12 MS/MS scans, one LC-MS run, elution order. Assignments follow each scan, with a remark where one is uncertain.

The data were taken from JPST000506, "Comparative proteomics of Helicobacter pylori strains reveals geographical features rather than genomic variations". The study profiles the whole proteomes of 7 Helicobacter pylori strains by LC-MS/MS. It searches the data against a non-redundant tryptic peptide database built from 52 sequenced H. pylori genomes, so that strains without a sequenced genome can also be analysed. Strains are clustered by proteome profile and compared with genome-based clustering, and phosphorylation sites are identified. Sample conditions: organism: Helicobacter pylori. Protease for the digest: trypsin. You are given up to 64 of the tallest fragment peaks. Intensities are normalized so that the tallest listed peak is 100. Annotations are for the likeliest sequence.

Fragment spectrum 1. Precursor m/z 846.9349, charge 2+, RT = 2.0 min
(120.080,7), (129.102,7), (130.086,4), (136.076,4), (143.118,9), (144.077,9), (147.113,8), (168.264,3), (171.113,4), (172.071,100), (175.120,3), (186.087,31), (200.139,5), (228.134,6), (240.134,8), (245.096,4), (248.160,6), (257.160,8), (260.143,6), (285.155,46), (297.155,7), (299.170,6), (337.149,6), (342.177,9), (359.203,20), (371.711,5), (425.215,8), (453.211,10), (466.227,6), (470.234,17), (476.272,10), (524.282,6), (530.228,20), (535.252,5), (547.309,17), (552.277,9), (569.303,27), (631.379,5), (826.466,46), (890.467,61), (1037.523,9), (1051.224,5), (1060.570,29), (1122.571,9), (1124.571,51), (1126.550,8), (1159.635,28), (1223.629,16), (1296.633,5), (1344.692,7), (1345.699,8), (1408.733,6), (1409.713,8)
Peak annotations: 147.113 = y1; 248.160 = y2; 476.272 = y4; 547.309 = y5; 890.467 = y8; 1037.523 = y9; 1124.571 = y10; 1223.629 = y11; 172.071 = b2; 285.155 = b3; 342.177 = b4; 470.234 = b5; 569.303 = b6; 129.102 = y1-H2O; 130.086 = y1-NH3; 826.466 = y8-CH4SO; 1060.570 = y10-CH4SO; 1159.635 = y11-CH4SO; 453.211 = b5-NH3; 552.277 = b6-NH3; 144.077 = a2; 257.160 = a3; 143.118 = internal GI-CO; 171.113 = internal GI; 186.087 = internal GQ; 200.139 = internal QV-CO; 228.134 = internal QV; 245.096 = internal PM[+15.9949]; 299.170 = internal IGQ; 530.228 = internal PM[+15.9949]VAD; 120.080 = immonium F
Peptide: [+57.0215]-GGIGQVSFPM[+15.9949]VADITK [0.70]

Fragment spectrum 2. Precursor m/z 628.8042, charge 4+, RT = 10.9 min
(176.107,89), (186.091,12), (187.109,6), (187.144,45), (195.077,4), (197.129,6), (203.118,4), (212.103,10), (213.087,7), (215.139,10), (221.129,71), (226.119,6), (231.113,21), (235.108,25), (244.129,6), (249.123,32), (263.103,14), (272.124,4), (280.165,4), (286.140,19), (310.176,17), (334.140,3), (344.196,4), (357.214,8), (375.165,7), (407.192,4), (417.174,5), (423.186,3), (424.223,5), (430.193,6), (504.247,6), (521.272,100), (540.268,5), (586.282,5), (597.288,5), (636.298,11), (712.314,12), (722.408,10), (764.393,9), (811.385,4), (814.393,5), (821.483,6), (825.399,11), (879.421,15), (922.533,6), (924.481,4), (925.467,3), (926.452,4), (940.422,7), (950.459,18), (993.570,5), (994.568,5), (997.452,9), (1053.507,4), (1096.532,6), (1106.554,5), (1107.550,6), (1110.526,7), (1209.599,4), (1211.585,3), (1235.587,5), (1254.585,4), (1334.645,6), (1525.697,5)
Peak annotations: 310.176 = y2; 424.223 = y3; 521.272 = y4; 636.298 = y5; 764.393 = y6; 879.421 = y7; 1106.554 = y10; 1235.587 = y11; 1334.645 = y12; 249.123 = b2; 407.192 = y3-NH3; 504.247 = y4-NH3; 231.113 = b2-H2O; 344.196 = b3-H2O; 221.129 = a2; 187.144 = internal TL-CO; 197.129 = internal TL-H2O; 212.103 = internal PN; 213.087 = internal DP; 215.139 = internal TL; 244.129 = internal DK; 272.124 = internal GDV; 286.140 = internal LGD; 375.165 = internal PNY; 417.174 = internal VEM[+57.0215]; 430.193 = internal ADKD; 1107.550 = y10 isotope
Peptide: FTLGDVEM[+57.0215]LDVEGVADKDPNYK [0.40] or FTLGDVE[+57.0215]MLDVEGVADKDPNYK [0.15] or FTLGDVEMLD[+57.0215]VEGVADKDPNYK [0.15]
The site of the modification is ambiguous.

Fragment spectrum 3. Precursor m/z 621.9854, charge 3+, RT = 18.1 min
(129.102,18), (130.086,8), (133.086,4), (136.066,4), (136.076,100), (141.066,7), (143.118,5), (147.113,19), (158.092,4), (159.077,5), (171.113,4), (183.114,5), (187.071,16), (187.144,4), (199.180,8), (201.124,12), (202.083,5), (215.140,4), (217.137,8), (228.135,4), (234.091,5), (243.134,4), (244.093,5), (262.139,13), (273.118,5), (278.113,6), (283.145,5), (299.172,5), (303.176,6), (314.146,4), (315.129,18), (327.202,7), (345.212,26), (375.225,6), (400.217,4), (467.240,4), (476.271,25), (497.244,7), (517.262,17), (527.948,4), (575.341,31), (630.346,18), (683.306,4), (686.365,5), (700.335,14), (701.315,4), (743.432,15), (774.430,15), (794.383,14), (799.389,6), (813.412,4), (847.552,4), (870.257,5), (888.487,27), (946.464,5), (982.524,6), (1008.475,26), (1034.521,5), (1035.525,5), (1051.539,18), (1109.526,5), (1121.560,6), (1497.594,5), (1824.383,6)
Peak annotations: 147.113 = y1; 262.139 = y2; 375.225 = y3; 476.271 = y4; 575.341 = y5; 774.430 = y7; 888.487 = y8; 1051.539 = y9; 187.071 = b2; 315.129 = b3; 700.335 = b7; 813.412 = b8; 129.102 = y1-H2O; 130.086 = y1-NH3; 686.365 = y6-NH3; 1034.521 = y9-NH3; 517.262 = y9-H2O 2+; 683.306 = b7-NH3; 159.077 = a2; 183.114 = internal LS-H2O; 187.144 = internal TL-CO; 201.124 = internal LS; 202.083 = internal SN; 215.140 = internal TL; 228.135 = internal QV; 244.093 = internal N[+0.9840]Q; 273.118 = internal SNA; 278.113 = internal YN; 299.172 = internal NAL; 314.146 = internal NAQ; 400.217 = internal AQVT; 136.076 = immonium Y; 1035.525 = y9-NH3 isotope
Peptide: AN[+0.9840]QLSNALYNAQVTLDK [0.95]
Modifications: deamidation on N2
Bonds covered: 11 of 16
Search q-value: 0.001

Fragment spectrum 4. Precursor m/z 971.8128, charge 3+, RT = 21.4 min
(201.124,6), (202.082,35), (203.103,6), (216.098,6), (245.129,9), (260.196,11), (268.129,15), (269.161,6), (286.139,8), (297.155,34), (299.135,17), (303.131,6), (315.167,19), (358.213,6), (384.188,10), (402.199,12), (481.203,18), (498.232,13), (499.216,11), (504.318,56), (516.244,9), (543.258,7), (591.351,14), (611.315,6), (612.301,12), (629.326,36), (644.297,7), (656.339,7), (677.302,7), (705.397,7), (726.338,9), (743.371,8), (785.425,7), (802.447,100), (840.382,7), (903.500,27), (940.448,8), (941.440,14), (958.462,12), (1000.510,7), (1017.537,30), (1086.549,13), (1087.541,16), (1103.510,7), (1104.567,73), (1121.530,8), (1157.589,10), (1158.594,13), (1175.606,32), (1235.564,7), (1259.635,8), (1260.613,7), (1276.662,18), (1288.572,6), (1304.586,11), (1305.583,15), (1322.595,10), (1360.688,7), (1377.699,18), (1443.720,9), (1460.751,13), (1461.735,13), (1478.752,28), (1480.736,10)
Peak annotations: 260.196 = y2; 504.318 = y4; 591.351 = y5; 705.397 = y6; 802.447 = y7; 903.500 = y8; 1017.537 = y9; 1104.567 = y10; 1175.606 = y11; 1276.662 = y12; 1377.699 = y13; 1478.752 = y14; 202.082 = b2; 315.167 = b3; 402.199 = b4; 516.244 = b5; 629.326 = b6; 743.371 = b7; 958.462 = b9; 1121.530 = b10; 1235.564 = b11; 1322.595 = b12; 785.425 = y7-NH3; 1000.510 = y9-NH3; 1086.549 = y10-H2O; 1087.541 = y10-NH3; 1157.589 = y11-H2O; 1158.594 = y11-NH3; 1259.635 = y12-NH3; 1360.688 = y13-NH3; 1460.751 = y14-H2O; 1461.735 = y14-NH3; 297.155 = b3-H2O; 384.188 = b4-H2O; 498.232 = b5-H2O; 499.216 = b5-NH3; 611.315 = b6-H2O; 612.301 = b6-NH3; 726.338 = b7-NH3; 840.382 = b8-NH3; 940.448 = b9-H2O; 941.440 = b9-NH3; 1103.510 = b10-H2O; 1304.586 = b12-H2O; 1305.583 = b12-NH3; 201.124 = internal SL; 203.103 = internal TT; 216.098 = internal NT; 245.129 = internal PF; 299.135 = internal PNS; 303.131 = internal SNT; 358.213 = internal PFL; 543.258 = internal PNSPF; 656.339 = internal PNSPFL
Peptide: [+57.0215]-GSLSNLNNTYNSITTTASNTPNSPFLK [0.65]

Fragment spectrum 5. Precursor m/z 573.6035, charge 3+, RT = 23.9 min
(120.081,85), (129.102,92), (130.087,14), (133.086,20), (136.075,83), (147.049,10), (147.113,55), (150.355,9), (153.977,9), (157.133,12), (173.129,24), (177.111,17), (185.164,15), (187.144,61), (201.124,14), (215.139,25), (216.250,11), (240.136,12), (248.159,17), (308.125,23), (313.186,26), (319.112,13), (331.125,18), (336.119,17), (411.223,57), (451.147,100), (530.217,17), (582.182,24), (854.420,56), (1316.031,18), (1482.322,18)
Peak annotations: 147.113 = y1; 248.159 = y2; 411.223 = y3; 854.420 = y7; 336.119 = b2; 451.147 = b3; 582.182 = b4; 129.102 = y1-H2O; 130.087 = y1-NH3; 308.125 = a2; 187.144 = internal IT-CO; 215.139 = internal IT; 331.125 = internal TND; 136.075 = immonium Y
Peptide: [+57.0215]-DYDMAVITNDIYTK [0.65] or D[+57.0215]YDMAVITNDIYTK [0.05]
The site of the modification is ambiguous.

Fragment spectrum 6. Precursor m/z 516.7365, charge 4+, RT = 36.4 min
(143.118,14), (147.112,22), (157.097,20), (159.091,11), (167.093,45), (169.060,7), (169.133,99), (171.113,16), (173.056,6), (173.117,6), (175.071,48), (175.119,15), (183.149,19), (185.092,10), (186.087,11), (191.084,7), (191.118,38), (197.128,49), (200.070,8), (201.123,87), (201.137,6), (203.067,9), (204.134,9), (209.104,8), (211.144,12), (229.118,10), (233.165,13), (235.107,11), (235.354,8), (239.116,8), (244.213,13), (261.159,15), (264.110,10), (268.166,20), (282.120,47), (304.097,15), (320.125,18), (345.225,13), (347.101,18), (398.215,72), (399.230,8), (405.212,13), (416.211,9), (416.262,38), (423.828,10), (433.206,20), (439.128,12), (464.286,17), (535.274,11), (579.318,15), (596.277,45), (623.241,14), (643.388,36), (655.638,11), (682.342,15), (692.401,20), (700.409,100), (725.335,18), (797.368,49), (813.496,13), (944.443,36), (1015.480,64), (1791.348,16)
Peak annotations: 147.112 = y1; 204.134 = y2; 398.215 = y3; 535.274 = y4; 682.342 = y5; 797.368 = y6; 944.443 = y7; 1015.480 = y8; 203.067 = b2; 175.071 = a2; 268.166 = internal PVA; 304.097 = internal MGD; 320.125 = internal GDF; 433.206 = internal GDFL
Peptide: DSMGDFLSPVAFDFHH[+57.0215]GK [0.65]

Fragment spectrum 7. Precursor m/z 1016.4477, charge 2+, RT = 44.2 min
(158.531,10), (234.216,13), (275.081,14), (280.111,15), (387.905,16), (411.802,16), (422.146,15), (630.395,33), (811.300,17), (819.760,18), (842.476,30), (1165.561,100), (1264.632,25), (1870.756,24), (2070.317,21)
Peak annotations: 630.395 = y6; 842.476 = y8; 1165.561 = y10; 1264.632 = y11; 422.146 = b3; 280.111 = a2; 275.081 = internal NC[+57.0215]
Peptide: C[+57.0215]FNC[+57.0215]WVYC[+57.0215]PDAAILSR [0.90]
Modifications: carbamidomethylation on C1, carbamidomethylation on C4 and carbamidomethylation on C8
Bonds covered: 5 of 15
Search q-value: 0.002

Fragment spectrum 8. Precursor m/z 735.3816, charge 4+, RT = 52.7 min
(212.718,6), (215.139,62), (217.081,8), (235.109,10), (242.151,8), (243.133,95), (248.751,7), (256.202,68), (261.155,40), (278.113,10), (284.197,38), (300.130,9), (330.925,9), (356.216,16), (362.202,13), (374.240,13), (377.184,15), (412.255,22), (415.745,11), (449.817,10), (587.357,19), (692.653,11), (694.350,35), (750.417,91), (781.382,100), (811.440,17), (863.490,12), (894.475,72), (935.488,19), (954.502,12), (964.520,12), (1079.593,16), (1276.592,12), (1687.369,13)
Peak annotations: 261.155 = y2; 362.202 = y3; 694.350 = y6; 781.382 = y7; 894.475 = y8; 284.197 = b2; 412.255 = b3; 256.202 = a2; 242.151 = internal IQ; 278.113 = internal YN; 300.130 = internal NGQ; 377.184 = internal QFT
Peptide: [+57.0215]-LIQGLDNIGNTTTYNGQALLSGQFTNK [0.30]

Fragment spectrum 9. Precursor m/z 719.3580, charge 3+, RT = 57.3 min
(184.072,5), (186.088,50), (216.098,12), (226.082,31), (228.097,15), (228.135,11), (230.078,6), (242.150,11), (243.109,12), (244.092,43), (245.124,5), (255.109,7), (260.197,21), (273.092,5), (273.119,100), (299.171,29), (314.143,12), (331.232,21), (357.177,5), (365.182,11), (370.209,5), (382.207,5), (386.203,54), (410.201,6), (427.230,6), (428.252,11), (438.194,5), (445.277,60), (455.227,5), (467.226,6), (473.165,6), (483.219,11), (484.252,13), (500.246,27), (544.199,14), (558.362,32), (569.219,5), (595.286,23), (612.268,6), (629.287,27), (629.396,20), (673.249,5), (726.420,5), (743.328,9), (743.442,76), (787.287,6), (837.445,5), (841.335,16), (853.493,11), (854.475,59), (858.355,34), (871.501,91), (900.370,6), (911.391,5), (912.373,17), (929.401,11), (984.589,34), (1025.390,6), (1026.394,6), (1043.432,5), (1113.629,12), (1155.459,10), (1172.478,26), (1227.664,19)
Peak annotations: 260.197 = y2; 331.232 = y3; 445.277 = y4; 558.362 = y5; 629.396 = y6; 743.442 = y7; 871.501 = y8; 984.589 = y9; 1113.629 = y10; 1227.664 = y11; 273.119 = b2; 386.203 = b3; 500.246 = b4; 629.287 = b5; 743.328 = b6; 858.355 = b7; 929.401 = b8; 1043.432 = b9; 1172.478 = b10; 428.252 = y4-NH3; 726.420 = y7-NH3; 854.475 = y8-NH3; 255.109 = b2-H2O; 483.219 = b4-NH3; 612.268 = b5-NH3; 841.335 = b7-NH3; 911.391 = b8-H2O; 912.373 = b8-NH3; 1026.394 = b9-NH3; 1155.459 = b10-NH3; 245.124 = a2; 186.088 = internal AN; 216.098 = internal NE-CO; 226.082 = internal NE-H2O; 228.135 = internal NL; 230.078 = internal ND; 242.150 = internal IQ; 243.109 = internal QN; 244.092 = internal NE; 299.171 = internal NAI; 314.143 = internal QNA; 357.177 = internal LNE; 370.209 = internal AINA; 427.230 = internal IQNA; 473.165 = internal NEND
Peptide: [+57.0215]-TNLNENDANEIQNAINALK [0.60]

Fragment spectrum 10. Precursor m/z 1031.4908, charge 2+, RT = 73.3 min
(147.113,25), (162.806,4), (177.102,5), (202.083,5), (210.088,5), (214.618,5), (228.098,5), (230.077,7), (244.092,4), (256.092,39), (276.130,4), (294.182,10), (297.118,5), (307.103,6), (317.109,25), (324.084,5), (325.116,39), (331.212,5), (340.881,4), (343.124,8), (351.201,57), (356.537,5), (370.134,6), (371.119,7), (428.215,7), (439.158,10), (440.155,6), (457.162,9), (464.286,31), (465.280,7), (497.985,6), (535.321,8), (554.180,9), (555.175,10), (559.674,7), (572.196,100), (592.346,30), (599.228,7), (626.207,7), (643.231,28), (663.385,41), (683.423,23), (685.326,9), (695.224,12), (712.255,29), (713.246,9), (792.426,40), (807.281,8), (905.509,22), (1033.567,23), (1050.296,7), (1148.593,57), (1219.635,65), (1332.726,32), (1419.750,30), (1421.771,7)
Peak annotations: 147.113 = y1; 294.182 = y2; 351.201 = y3; 464.286 = y4; 535.321 = y5; 592.346 = y6; 663.385 = y7; 792.426 = y8; 905.509 = y9; 1033.567 = y10; 1148.593 = y11; 1219.635 = y12; 1332.726 = y13; 1419.750 = y14; 256.092 = b3; 343.124 = b4; 457.162 = b5; 572.196 = b6; 643.231 = b7; 325.116 = b4-H2O; 439.158 = b5-H2O; 554.180 = b6-H2O; 555.175 = b6-NH3; 626.207 = b7-NH3; 712.255 = b8-H2O; 713.246 = b8-NH3; 228.098 = a3; 202.083 = internal SN; 230.077 = internal ND; 244.092 = internal DQ; 317.109 = internal SND; 428.215 = internal LADQ
Peptide: GN[-17.0265]TSNDASLADQIEAGAIGFK [0.70]

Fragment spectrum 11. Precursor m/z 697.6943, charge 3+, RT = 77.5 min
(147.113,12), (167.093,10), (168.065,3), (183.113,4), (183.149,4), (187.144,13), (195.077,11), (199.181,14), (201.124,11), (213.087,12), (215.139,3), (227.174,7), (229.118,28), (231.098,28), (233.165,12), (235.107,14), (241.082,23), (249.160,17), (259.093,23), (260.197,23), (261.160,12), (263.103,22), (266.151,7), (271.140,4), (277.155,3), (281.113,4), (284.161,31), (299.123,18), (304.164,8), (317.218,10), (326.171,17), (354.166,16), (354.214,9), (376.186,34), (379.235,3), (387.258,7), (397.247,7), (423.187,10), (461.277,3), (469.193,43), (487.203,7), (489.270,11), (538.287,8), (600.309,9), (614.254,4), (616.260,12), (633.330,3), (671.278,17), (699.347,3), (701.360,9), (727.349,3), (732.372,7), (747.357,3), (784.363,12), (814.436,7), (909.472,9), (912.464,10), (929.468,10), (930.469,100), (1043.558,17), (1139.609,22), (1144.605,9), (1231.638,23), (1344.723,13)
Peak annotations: 147.113 = y1; 260.197 = y2; 538.287 = y4; 732.372 = y5; 930.469 = y7; 1043.558 = y8; 1144.605 = y9; 1231.638 = y10; 1344.723 = y11; 259.093 = b2; 487.203 = b4; 747.357 = b6; 912.464 = y7-H2O; 241.082 = b2-H2O; 354.166 = b3-H2O; 469.193 = b4-H2O; 616.260 = b5-H2O; 929.468 = b8-H2O; 231.098 = a2; 183.113 = internal IS-H2O; 187.144 = internal TI-CO; 199.181 = internal II-CO; 201.124 = internal IS; 215.139 = internal TI; 227.174 = internal II; 229.118 = internal LD; 233.165 = internal FI-CO; 235.107 = internal DF-CO; 261.160 = internal FI; 263.103 = internal DF; 376.186 = internal LDF; 461.277 = internal FIIS; 489.270 = internal LDFI; 671.278 = internal PTH[+57.0215]YD; 784.363 = internal PTH[+57.0215]YDL
Peptide: EELDFIISTIPTH[+57.0215]YDLK [0.75]

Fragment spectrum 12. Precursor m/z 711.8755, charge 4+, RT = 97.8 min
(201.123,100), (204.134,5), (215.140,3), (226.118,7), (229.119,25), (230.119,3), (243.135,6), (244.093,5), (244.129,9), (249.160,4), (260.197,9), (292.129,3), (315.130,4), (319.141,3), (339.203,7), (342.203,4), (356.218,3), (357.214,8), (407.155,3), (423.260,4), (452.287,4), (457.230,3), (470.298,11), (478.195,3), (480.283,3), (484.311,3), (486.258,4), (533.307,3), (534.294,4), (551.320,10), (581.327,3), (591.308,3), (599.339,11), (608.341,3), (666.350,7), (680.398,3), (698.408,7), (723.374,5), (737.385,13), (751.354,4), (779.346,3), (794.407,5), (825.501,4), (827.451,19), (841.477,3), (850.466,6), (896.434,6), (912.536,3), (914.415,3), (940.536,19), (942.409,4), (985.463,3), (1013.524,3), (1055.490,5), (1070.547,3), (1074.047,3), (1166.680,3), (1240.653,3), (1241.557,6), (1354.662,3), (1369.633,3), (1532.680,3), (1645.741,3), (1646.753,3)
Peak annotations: 260.197 = y2; 423.260 = y3; 551.320 = y4; 666.350 = y5; 737.385 = y6; 850.466 = y7; 1013.524 = y8; 896.434 = y15 2+; 1074.047 = y18 2+; 229.119 = b2; 342.203 = b3; 457.230 = b4; 698.408 = b6; 827.451 = b7; 940.536 = b8; 533.307 = y4-H2O; 534.294 = y4-NH3; 680.398 = b6-H2O; 201.123 = a2; 912.536 = a8; 215.140 = internal IE-CO; 243.135 = internal IE; 244.093 = internal NE; 244.129 = internal DK; 292.129 = internal QY; 315.130 = internal ADQ; 356.218 = internal IEL; 357.214 = internal LDK; 407.155 = internal DQY; 470.298 = internal ILDK; 478.195 = internal ADQY; 484.311 = internal KIEL; 486.258 = internal DKIE; 230.119 = b2 isotope
Peptide: DILDKIELIGNENH[+57.0215]GLYLADQYIK [0.60] or DILDKIELIGNE[+57.0215]NHGLYLADQYIK [0.10]
The site of the modification is ambiguous.